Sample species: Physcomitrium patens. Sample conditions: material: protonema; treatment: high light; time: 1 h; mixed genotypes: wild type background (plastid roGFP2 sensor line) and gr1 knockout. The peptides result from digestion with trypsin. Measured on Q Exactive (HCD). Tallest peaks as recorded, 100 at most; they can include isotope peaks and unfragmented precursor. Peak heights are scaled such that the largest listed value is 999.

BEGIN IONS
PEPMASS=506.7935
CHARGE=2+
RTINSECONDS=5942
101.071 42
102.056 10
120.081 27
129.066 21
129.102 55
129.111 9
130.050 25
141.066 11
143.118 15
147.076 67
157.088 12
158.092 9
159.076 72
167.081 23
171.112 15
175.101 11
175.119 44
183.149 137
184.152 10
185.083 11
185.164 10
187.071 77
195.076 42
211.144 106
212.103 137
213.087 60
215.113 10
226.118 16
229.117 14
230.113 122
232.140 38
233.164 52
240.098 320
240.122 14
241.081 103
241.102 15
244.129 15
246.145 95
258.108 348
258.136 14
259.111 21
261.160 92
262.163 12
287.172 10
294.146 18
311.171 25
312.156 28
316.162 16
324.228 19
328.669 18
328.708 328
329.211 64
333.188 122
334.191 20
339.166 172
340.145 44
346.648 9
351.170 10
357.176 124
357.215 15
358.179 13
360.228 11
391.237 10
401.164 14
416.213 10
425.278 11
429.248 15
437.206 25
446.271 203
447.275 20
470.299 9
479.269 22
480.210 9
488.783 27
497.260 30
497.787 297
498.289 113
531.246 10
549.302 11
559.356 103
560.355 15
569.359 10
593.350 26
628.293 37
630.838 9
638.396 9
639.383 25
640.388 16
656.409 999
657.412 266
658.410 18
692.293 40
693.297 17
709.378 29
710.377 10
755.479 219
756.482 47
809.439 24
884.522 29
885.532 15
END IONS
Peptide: QEVPLITGR
How sure: firm
Mods: none
Elemental formula: C44H77N13O14
Calculated mass: 1011.5713 Da
Precursor mass error: +1.1 ppm
Explained intensity: 76%
Bond coverage: 8 of 8
Observed mass: 1011.572 Da
Peaks accounted for: y6 = 656.409; b2 = 258.108; y6++ = 328.708; b2-H2O = 240.098; precursor-H2O++ = 497.787; y6 isotope = 657.412; y7 = 755.479; y4 = 446.271; b3-H2O = 339.166; PL-CO internal = 183.149; b3 = 357.176; a2 = 230.113; y3 = 333.188; precursor-H2O++ isotope = 498.289; PL internal = 211.144; b2-NH3 = 241.081; y5 = 559.356; TG internal = 159.076; y6++ isotope = 329.211; y7 isotope = 756.482; y1 = 175.119; a1 = 101.071; y2 = 232.140; y8 = 884.522; y6-NH3 = 639.383; b4-NH3 = 437.206; b2 isotope = 259.111; y3 isotope = 334.191; y4 isotope = 447.275; PLI internal = 324.228; y6 2nd isotope = 658.410; y6-NH3 isotope = 640.388; y3-NH3 = 316.162; y8 isotope = 885.532; y4-NH3 = 429.248; b2-H2O isotope = 241.102; y5 isotope = 560.355; EV internal = 229.117; b3 isotope = 358.179; b5-H2O = 549.302; PLIT internal = 425.278; TG-H2O internal = 141.066; E immonium = 102.056; y2-NH3 = 215.113; PL-CO internal isotope = 184.152; y6-H2O = 638.396